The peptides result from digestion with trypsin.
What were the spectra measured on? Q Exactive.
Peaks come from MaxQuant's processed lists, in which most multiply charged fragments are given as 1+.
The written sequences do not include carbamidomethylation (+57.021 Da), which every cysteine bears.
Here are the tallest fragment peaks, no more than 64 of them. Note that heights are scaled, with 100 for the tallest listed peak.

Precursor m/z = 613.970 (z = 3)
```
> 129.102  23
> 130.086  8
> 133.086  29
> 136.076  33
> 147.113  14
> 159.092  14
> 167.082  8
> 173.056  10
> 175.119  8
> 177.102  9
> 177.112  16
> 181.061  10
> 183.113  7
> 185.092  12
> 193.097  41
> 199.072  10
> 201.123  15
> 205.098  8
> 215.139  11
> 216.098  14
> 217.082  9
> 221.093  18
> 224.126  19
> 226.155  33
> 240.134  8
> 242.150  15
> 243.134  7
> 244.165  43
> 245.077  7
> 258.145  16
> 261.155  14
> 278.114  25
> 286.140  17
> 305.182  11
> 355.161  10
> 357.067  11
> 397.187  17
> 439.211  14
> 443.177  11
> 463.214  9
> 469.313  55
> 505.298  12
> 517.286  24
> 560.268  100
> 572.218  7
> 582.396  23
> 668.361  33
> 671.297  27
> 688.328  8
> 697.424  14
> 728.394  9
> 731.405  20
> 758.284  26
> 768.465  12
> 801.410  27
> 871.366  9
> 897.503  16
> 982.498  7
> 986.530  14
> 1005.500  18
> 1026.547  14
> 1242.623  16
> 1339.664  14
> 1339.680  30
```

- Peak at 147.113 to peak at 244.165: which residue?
  Subtraction gives 97.052, which matches the residue mass of proline (P) (97.053).

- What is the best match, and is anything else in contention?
  KNEEPSEEEIDAPKPK
Certainty: 98%

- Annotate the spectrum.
  129.102 (y1-H2O+), 130.086 (y1-NH3+), 147.113 (y1+), 226.155 (y2-H2O+), 244.165 (y2+), 355.161 (b3-NH3+), 469.313 (y4+), 768.465 (y7+), 897.503 (y8+), 1026.547 (y9+), 1242.623 (y11+), 1339.680 (y12+)

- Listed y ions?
  y1, y2, y4, y7, y8, y9, y11 and y12.

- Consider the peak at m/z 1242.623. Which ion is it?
  mz=1242.623; ion=y11+; description=the last 11 residues (SEEEIDAPKPK), charge 1+

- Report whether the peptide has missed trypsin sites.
  Missed after K1; count 1.